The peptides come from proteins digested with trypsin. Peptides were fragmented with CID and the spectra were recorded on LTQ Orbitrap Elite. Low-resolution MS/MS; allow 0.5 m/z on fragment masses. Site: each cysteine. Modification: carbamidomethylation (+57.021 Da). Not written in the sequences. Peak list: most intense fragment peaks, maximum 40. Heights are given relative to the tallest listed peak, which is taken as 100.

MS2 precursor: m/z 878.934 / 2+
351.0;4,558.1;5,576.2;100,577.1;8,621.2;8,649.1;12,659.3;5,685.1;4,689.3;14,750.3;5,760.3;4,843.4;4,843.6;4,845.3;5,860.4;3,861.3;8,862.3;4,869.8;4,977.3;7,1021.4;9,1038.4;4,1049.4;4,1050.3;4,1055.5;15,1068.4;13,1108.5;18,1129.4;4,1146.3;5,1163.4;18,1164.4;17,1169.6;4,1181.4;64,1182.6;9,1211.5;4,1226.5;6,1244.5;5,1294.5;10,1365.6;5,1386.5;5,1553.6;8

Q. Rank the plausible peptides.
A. IYDAWSFNAIPQFGK
Certainty: secure

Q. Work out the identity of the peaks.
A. 351.0 [y3] | 576.2 [y5] | 689.3 [y6] | 760.3 [y7] | 1021.4 [y9] | 1108.5 [y10] | 1294.5 [y11] | 1365.6 [y12] | 649.1 [b5] | 1068.4 [b9] | 1181.4 [b10] | 1553.6 [b13] | 558.1 [y5-H2O] | 1163.4 [b10-H2O] | 621.2 [a5] | 869.8 [precursor-H2O²⁺] | 577.1 [y5 M+1] | 1182.6 [b10 M+1]